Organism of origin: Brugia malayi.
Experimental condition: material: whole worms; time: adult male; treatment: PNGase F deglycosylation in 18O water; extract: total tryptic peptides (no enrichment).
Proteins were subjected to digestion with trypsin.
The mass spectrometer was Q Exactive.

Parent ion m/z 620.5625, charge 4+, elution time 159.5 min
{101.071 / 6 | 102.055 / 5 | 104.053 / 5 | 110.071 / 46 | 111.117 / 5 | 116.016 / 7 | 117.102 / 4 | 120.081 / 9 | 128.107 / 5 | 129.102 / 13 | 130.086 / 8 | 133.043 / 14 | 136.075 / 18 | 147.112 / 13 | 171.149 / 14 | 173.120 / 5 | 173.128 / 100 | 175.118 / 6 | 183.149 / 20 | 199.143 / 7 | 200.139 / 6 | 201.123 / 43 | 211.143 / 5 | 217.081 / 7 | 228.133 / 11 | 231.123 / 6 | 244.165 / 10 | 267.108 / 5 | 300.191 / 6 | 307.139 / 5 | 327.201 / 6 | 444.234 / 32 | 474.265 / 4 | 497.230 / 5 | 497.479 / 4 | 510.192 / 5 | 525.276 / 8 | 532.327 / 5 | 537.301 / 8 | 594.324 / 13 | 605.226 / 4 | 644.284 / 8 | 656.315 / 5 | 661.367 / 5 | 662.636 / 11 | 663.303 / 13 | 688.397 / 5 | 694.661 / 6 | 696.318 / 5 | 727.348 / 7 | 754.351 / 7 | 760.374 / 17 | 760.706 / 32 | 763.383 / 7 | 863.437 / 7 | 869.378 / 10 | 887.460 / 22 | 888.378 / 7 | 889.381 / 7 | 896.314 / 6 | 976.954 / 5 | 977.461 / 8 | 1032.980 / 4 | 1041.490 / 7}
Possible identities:
1. SLVVQFSVKHEQDIDC(cam)GGGYIK [90%]
Precursor error: -0.2 ppm
Matched intensity: 62%
Backbone bonds with an ion: 8 of 21
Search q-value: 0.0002
From protein: Calreticulin (bma-crt-1, A0A0J9XSV8)
Order not shown by the fragments: S1-L2, V4-Q5, F6-I14, G18-I21
Explained peaks:
y1: 147.112
y5: 537.301
y6: 594.324
y7: 754.351
y8: 869.378
y17++: 976.954
y19+++: 727.348
y20+++: 760.374
b2: 201.123
b3: 300.191
b15++: 863.437
y1-H2O: 129.102
y1-NH3: 130.086
a2: 173.128
internal VV-CO: 171.149
internal VV: 199.143
internal VQ-CO: 200.139
internal VQ: 228.133
internal HE: 267.108
internal VVQ: 327.201
internal HEQD: 510.192
immonium Q: 101.071
immonium E: 102.055
immonium H: 110.071
immonium F: 120.081
immonium C(cam): 133.043
immonium Y: 136.075
y20+++ 13C: 760.706
y17++ 13C: 977.461